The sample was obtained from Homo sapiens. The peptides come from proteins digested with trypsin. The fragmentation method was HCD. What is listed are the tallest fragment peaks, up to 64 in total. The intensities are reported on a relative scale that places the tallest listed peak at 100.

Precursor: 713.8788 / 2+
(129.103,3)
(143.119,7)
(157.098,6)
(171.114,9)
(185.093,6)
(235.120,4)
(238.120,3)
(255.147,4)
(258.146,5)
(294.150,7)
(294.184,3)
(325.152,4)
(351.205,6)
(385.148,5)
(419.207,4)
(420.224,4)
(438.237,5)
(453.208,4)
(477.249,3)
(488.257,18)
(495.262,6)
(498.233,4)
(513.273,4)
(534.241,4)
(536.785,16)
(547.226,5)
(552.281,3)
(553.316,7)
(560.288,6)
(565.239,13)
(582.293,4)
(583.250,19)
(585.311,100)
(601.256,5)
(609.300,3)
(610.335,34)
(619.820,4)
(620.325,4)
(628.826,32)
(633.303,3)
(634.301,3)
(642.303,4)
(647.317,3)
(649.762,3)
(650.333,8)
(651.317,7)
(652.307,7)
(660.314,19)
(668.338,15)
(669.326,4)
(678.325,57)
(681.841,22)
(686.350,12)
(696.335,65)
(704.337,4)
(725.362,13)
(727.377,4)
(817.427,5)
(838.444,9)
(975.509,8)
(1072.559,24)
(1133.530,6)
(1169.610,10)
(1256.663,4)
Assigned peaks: y5 at 553.316, y6 +G at 610.335, y7 +D at 725.362, y8 +L at 838.444, y9 +H at 975.509, y9^2+ at 488.257, y10 +P at 1072.559, y10^2+ at 536.785, y11 +P at 1169.610, y11^2+ at 585.311, y12^2+ +S at 628.826, b2 +AV at 171.114, b3 +S at 258.146, b8 at 817.427, y2-NH3 at 255.147, y12-H2O^2+ at 619.820, b10-H2O^2+ at 477.249, a2 at 143.119, internal-SP-CO at 157.098, internal-SP at 185.093, internal-PH at 235.120, internal-SPPH at 419.207, internal-PPHLD at 560.288, y12-H2O^2+ 13C at 620.325
Candidates:
#1 AVSPPHLDGPPSPR | 99%
PTMs: none; Calculated monoisotopic mass: 1425.7365 Da; Precursor mass error: +4.6 ppm; From protein: Protein PML (PML, P29590); Taxon: Homo sapiens; Neutral mass: 1425.743 Da; Order not shown by the fragments: A1-V2, P10-R14